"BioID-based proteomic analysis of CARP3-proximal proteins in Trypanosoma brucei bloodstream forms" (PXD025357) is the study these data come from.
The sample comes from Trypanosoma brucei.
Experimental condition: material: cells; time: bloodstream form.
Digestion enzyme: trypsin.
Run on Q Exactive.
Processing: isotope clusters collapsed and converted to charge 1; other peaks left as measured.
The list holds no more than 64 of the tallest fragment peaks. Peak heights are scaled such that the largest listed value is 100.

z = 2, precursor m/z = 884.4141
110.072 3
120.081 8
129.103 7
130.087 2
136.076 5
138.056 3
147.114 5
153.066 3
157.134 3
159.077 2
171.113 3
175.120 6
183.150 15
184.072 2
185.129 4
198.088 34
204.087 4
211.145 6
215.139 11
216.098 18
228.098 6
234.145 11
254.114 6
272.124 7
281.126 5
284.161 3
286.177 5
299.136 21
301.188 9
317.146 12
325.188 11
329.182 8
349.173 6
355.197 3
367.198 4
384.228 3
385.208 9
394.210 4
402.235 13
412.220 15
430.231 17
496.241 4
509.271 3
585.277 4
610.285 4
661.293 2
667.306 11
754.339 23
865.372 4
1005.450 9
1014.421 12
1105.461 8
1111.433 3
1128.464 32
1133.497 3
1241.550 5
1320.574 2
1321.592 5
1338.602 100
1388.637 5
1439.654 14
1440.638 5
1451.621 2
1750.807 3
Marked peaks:
m/z 120.081: F immonium
m/z 129.103: y1-H2O
m/z 130.087: y1-NH3
m/z 147.114: y1
m/z 157.134: internal AL-CO
m/z 159.077: internal SA
m/z 183.150: internal PI-CO
m/z 185.129: internal AL
m/z 198.088: b3-H2O
m/z 211.145: internal PI
m/z 215.139: internal LT
m/z 216.098: b3
m/z 234.145: y2
m/z 286.177: internal ALT
m/z 301.188: a4
m/z 325.188: internal PIN
m/z 329.182: b4
m/z 349.173: y3
m/z 402.235: a5
m/z 412.220: b5-H2O
m/z 430.231: b5
m/z 496.241: y4
m/z 509.271: b6-H2O
m/z 610.285: y5
m/z 661.293: y12-NH3++
m/z 667.306: y6
m/z 754.339: y7
m/z 865.372: y8-H2O
m/z 1014.421: y9
m/z 1111.433: y10-NH3
m/z 1128.464: y10
m/z 1241.550: y11
m/z 1338.602: y12
m/z 1439.654: y13
ID: GSALTPINMESGNFDSK (confident, 99%)
PTMs: none
Calculated mass: 1766.8145 Da
Error: -0.5 ppm
Bonds covered: 13 of 16
From protein: Phosphotransferase (Tb10.70.5820, Q38C42)
Species: Trypanosoma brucei
Observed mass: 1766.814 Da